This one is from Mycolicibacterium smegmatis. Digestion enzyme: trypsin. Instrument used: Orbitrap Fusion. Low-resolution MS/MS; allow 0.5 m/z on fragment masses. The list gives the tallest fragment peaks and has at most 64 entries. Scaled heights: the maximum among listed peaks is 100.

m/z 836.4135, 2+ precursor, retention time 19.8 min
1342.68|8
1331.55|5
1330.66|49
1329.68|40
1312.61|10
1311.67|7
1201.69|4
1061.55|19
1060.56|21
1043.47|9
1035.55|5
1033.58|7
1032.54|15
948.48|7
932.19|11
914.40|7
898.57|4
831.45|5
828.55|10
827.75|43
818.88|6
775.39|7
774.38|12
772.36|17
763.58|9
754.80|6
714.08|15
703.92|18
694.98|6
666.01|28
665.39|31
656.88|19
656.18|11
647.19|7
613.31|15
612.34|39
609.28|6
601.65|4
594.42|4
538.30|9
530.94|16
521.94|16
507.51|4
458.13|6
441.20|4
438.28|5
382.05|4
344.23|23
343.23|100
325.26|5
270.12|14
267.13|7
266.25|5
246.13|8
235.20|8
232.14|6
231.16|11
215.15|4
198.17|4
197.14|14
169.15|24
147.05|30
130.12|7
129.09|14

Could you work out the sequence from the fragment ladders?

The neutral mass is 1670.812 Da for the 2+ precursor at m/z 836.4135.

y series | from C-terminus | start H2O + H+ (19.018):
y1 147.05: +128.03 = K/Q
y2 246.13: +99.08 = V
y3 343.23: +97.10 = P
y4 458.13: +114.90 = D
y6 612.34: +154.21 = a gap (could be G + P, in either order)
y? 898.57: +286.23 = a gap, not read here
y? 1035.55: +136.98 = H
The last y ion falls 636.27 short of MH+, which corresponds to a gap, not read here

b ladder, read from the N-terminal end, beginning with a proton (1.007):
b2 267.13: +266.12 = a gap (could be E + H, in either order)
b3 382.05: +114.92 = D
b4 538.30: +156.25 = R
b6 774.38: +236.08 = a gap (could be H + V, in either order)
b7 831.45: +57.07 = G
b9 1060.56: +229.11 = a gap (could be D + N, or K/Q + T, in either order)
b? 1329.68: +269.12 = a gap (could be L/I + R, in either order)
Subtract the last b ion from the whole peptide (MH+, less water): 324.13 = a gap, not read here

Across the two ladders, b 538.30 to the complement of y 1035.55: 98.98 = V

Sequence with mass gaps: [gap 266.12]DRVHG[gap 229.11][gap 154.21]DPV(K/Q).

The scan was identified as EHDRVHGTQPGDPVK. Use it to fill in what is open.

- EH: calculated 266.102, observed 266.12
- TQ: calculated 229.106, observed 229.11
- PG: calculated 154.074, observed 154.21
Whole peptide: calculated 1670.812 Da, measured 1670.812.

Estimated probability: 99%
Peaks accounted for: 129.09 [y1-H2O]; 147.05 [y1]; 246.13 [y2]; 267.13 [b2]; 325.26 [y3-H2O]; 343.23 [y3]; 382.05 [b3]; 441.20 [y4-NH3]; 458.13 [y4]; 530.94 [b9++]; 538.30 [b4]; 594.42 [y6-H2O]; 609.28 [a5]; 612.34 [y6]; 613.31 [y6 iso1]; 665.39 [b12++]; 714.08 [b13++]; 772.36 [y14++]; 774.38 [b6]; 775.39 [b6 iso1]; 827.75 [prec-H2O++]; 831.45 [b7]; 898.57 [y9]; 914.40 [b8-H2O]; 1032.54 [a9]; 1035.55 [y10]; 1043.47 [b9-NH3]; 1060.56 [b9]; 1311.67 [b12-H2O]; 1312.61 [b12-NH3]; 1329.68 [b12]